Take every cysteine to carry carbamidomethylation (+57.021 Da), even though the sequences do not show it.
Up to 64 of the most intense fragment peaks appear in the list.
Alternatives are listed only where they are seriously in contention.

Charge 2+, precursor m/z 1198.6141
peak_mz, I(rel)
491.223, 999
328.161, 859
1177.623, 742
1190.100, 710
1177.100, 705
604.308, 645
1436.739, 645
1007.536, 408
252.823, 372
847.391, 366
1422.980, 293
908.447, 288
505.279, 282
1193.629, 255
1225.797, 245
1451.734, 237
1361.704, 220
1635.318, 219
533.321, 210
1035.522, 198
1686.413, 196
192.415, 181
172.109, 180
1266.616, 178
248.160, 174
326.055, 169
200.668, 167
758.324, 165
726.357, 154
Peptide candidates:
#1 [+43.0058]-GVQYLNEIKDSVVAGFQWATK, 0.90
Formula: C109H166N28O33; Monoisotopic mass: 2395.2172 Da; Precursor error: -1.5 ppm; Explained intensity: 56%; Cleavages seen: 10 of 20; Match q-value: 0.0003; Observed mass: 2395.214 Da; Order taken from the database: G1-Q3, N6-E7, K9-D10, S11-V12, A14-Q17, W18-A19, T20-K21
Peaks accounted for:
248.160,y2
505.279,y4
908.447,y8
1007.536,y9
1193.629,y11
1436.739,y13
328.161,b3
491.223,b4
604.308,b5
847.391,b7
172.109,a2
1190.100,precursor-NH3²⁺

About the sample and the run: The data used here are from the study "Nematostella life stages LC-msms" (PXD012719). Origin (species): Nematostella vectensis. The digestion used trypsin. MS/MS on Q Exactive, fragmentation by HCD.